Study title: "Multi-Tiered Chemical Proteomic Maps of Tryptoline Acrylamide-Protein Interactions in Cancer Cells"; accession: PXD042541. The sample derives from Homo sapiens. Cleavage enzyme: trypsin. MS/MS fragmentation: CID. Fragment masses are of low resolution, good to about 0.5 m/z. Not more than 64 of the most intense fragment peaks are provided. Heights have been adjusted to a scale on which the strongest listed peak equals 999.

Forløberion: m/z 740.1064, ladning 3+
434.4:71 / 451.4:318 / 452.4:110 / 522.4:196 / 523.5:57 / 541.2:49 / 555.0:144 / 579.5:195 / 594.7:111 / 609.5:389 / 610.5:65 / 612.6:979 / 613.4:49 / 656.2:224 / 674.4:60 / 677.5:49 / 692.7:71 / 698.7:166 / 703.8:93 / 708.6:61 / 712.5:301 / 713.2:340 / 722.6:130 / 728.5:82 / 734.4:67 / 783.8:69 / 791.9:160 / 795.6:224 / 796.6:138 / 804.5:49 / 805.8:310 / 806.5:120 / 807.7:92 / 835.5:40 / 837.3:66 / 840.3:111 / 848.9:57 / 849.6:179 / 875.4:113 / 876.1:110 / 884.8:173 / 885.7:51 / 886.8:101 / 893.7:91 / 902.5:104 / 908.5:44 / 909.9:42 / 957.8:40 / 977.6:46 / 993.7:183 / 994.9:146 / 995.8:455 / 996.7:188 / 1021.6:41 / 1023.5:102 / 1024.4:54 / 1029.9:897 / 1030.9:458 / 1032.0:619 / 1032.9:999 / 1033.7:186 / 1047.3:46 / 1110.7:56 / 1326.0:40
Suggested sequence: (tmtpro)-ELK(tmtpro)EDSLWSAK(tmtpro) [99%]
Modifications: a TMTpro tag on the N-terminus, a TMTpro tag on K3 and a TMTpro tag on K11 | Calculated mass: 2217.2827 Da | From protein: Nibrin (NBN, O60934) | Residues: 625-635 | Residues the ladder does not order: E1-E4
Peak annotations:
b5²⁺ 612.6
y6 995.8
y3 609.5
y1 451.4
b8²⁺ 805.8
b7²⁺ 712.5
y4 795.6
b6²⁺ 656.2
y2 522.4
y6 isotope 996.7
b10²⁺ 884.8
b4²⁺ 555.0
y4 isotope 796.6
b9-H2O²⁺ 840.3
y1 isotope 452.4
y3 isotope 610.5
y2 isotope 523.5
y7 1110.7
y5 908.5